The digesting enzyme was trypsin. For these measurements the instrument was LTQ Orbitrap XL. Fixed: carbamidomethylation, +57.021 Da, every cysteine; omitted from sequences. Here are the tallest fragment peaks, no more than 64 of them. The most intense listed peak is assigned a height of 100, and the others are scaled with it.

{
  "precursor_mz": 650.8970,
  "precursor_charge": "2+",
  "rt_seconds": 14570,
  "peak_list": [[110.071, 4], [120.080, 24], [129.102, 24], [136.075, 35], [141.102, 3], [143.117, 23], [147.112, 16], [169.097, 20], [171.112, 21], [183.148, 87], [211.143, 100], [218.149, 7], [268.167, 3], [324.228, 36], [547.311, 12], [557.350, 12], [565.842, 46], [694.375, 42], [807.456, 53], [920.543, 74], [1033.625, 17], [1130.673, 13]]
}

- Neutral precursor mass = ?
  1299.779 Da, obtained as 2 × (m/z − 1.00728).

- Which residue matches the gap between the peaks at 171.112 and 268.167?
  The gap is 97.055, which matches proline (P), residue mass 97.053.

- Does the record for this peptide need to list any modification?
  Negative.

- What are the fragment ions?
  - 147.112: y1 +K
- 218.149: y2 +A
- 547.311: y5 +SEL
- 694.375: y6 +F
- 807.456: y7 +L
- 920.543: y8 +L
- 1033.625: y9 +L
- 1130.673: y10 +P
- 565.842: y10++
- 171.112: b2 +VA
- 268.167: b3 +P
- 129.102: y1-H2O
- 143.117: a2
- 141.102: int(AP-CO)
- 169.097: int(AP)
- 183.148: int(PL-CO)
- 211.143: int(PL)
- 324.228: int(PLL)
- 120.080: imm. F

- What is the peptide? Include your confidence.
  VAPLLLFSELAK
Match probability: 99%

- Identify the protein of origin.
  UPF0149 protein PP_5201 (PP_5201, Q88CI0), residues 162 to 173.

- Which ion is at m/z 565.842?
  At m/z 565.842: y10++, corresponding to the last 10 residues (PLLLFSELAK), charge 2+.

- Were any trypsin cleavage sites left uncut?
  No site was missed.

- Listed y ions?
  y1, y2, y5, y6, y7, y8, y9 and y10.